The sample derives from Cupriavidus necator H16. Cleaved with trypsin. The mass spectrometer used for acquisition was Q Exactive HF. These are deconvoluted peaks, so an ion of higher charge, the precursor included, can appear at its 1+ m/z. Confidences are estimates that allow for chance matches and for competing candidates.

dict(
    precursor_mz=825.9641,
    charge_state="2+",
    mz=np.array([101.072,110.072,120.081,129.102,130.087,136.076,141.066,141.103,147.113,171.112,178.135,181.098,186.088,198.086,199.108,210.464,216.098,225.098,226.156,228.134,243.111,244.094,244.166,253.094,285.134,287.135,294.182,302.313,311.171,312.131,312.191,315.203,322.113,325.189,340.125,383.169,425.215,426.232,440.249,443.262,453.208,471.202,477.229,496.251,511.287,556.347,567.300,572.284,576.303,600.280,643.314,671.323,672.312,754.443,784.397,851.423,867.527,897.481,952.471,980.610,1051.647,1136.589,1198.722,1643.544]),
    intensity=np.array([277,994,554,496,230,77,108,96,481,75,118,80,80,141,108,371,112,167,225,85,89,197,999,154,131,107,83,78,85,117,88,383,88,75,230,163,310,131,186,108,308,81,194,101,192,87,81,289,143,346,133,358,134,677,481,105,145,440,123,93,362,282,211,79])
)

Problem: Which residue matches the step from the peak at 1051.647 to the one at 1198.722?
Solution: The gap amounts to 147.075; the matching residue is phenylalanine (F) at residue mass 147.068.

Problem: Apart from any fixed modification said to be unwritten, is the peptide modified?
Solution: None.

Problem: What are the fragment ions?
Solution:
immonium Q 101.07
immonium H 110.07
immonium F 120.08
y1-H2O 129.10
y1-NH3 130.09
y1 147.11
internal-PT-CO 171.11
internal-PT-H2O 181.10
internal-PT 199.11
internal-DH-CO 225.10
y2-H2O 226.16
y2 244.17
internal-DH 253.09
internal-HF 285.13
internal-IPT-H2O 294.18
internal-IPT 312.19
y3 315.20
internal-SDH-H2O 322.11
internal-SDH 340.13
a4 425.22
y4-NH3 426.23
internal-PTLQ 440.25
y4 443.26
b4 453.21
internal-DHFA 471.20
internal-PTLQA 511.29
y5 556.35
a5 572.28
b5 600.28
b6 671.32
y7 754.44
b7 784.40
y8 867.53
b8 897.48
y9 980.61
y10 1051.65
y11 1198.72

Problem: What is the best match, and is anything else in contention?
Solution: ISDHFAIIPTLQAPK
Assignment confidence: very high

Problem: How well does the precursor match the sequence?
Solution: Computed m/z 825.9643, giving -0.3 ppm error.

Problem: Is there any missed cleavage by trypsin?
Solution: Zero.